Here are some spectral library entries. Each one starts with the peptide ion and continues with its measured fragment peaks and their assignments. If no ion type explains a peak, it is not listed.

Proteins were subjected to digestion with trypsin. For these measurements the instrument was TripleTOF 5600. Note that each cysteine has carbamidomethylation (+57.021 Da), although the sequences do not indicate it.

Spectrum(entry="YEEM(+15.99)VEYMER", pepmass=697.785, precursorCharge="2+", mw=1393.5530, mz=[175.12,265.12,293.11,422.16,551.74,598.27,668.25,727.30,826.39,909.41,973.40,1038.46], intensity=[226,410,226,274,272,589,227,999,272,136,202,453], ion=["y1","a2","b2","b3","y8++","y4","b5","y5","y6","y7-CH4SO","y7","y8-CH4SO"])
ID confidence: very high